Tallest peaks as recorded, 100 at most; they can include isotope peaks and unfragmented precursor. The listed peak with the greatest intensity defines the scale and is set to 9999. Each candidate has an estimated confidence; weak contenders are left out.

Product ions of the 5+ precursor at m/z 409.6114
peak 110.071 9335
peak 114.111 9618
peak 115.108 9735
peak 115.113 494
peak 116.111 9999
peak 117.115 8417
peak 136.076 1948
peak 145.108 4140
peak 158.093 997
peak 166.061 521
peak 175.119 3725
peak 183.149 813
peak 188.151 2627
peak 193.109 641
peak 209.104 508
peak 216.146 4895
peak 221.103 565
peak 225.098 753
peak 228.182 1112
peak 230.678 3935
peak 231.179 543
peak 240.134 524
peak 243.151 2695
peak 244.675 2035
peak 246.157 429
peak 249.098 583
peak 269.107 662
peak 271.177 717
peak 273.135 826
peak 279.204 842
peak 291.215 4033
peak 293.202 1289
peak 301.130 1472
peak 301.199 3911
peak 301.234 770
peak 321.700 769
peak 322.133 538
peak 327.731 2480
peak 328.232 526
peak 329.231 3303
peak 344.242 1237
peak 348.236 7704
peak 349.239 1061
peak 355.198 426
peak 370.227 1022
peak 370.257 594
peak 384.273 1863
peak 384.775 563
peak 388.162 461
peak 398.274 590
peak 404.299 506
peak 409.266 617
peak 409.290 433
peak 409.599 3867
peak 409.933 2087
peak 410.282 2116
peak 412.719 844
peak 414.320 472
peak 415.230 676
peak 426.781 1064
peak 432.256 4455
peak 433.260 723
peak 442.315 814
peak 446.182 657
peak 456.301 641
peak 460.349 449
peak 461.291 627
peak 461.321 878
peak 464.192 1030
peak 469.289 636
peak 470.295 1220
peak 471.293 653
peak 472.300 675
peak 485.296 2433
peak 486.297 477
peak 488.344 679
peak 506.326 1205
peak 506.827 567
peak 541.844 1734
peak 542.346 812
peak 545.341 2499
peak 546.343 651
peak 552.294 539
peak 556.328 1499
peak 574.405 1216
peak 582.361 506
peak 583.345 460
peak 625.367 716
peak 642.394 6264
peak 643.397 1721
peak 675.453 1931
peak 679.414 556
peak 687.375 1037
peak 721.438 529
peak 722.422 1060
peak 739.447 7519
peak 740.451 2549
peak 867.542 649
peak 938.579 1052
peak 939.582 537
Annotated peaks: y(1) +K(itraq4) at 291.215, y(2) +G at 348.236, y(3) +H at 485.296, y(3)(2+) at 243.151, y(4) +A at 556.328, y(5) +M at 687.375, y(6)(2+) +H at 412.719, b(1) +(itraq4)-A at 216.146, b(2) +L at 329.231, b(3) +L at 442.315, a(1) at 188.151, a(2) at 301.234, a(3) at 414.320, internal SHY at 388.162, internal HYY at 464.192, Imm-H at 110.071, Imm-Y at 136.076, intact tag at 145.108, tag reporter at 114.111, tag reporter at 115.108, tag reporter at 115.113, tag reporter at 116.111, tag reporter at 117.115, y(2) 13C at 349.239, y(3) 13C at 486.297
First choice: (itraq4)-ALLNNSHYYHMAHGK(itraq4), probable
Modifications: an iTRAQ 4-plex tag on the N-terminus and an iTRAQ 4-plex tag on K15
Elemental formula: C86[13C]6H138N26[15N]2O23S
Monoisotopic mass: 2043.0352 Da
Protein's organism: Mus musculus
Neutral mass: 2043.021 Da

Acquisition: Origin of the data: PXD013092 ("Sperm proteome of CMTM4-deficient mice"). Sample from Mus musculus. Conditions of this sample: material: sperm; itraq mix: Cmtm4 knockout and wild type. Protein cleavage by trypsin. Measured on Q Exactive.